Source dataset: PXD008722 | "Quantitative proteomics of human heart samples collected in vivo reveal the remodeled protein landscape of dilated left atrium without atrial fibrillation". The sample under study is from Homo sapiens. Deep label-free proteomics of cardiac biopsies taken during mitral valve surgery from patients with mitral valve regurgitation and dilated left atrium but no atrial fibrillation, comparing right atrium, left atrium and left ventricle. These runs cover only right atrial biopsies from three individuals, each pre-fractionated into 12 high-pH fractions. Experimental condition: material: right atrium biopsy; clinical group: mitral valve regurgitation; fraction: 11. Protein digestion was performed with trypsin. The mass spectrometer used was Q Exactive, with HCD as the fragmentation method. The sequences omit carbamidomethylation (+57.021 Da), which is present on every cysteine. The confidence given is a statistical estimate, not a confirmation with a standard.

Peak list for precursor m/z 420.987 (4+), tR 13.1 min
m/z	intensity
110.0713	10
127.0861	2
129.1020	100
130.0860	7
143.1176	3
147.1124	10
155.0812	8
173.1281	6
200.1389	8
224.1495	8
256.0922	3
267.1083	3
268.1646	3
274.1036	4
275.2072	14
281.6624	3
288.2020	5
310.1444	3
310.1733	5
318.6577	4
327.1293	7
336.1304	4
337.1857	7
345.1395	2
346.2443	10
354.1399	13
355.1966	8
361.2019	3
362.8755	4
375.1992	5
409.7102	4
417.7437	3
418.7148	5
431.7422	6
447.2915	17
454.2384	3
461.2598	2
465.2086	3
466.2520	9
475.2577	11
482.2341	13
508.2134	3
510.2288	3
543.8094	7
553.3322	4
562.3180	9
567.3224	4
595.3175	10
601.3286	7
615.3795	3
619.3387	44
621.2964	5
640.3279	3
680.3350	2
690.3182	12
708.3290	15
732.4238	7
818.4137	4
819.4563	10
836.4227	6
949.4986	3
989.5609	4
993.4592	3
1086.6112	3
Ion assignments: 129.1020 (y1-H2O+); 619.3387 (y6+); 447.2915 (y4+); 275.2072 (y2+); 354.1399 (internal SEH); 482.2341 (internal KSEH); 475.2577 (b9++); 819.4563 (y8+); 110.0713 (imm H); 147.1124 (y1+); 346.2443 (y3+); 595.3175 (b5+); 562.3180 (y5+); 466.2520 (b9-H2O++); 224.1495 (y4++); 200.1389 (internal AK); 155.0812 (internal PG); 355.1966 (internal PGLS); 732.4238 (y7+); 130.0860 (y1-NH3+); 543.8094 (y11++); 601.3286 (y6-H2O+); 431.7422 (b8++); 375.1992 (b7++); 310.1733 (y6++); 989.5609 (y10+); 336.1304 (internal SEH-H2O); 567.3224 (a5+); 362.8755 (y11+++); 274.1036 (internal GDT); 268.1646 (internal PGL); 1086.6112 (y11+); 256.0922 (internal GDT-H2O); 281.6624 (y5++); 267.1083 (internal EH); 127.0861 (internal PG-CO); 345.1395 (internal GDTA)
Likeliest peptide: IKSEHPGLSIGDTAKK - 0.99
Molecular formula: C73H125N21O24 | Bond coverage: 11 of 15 | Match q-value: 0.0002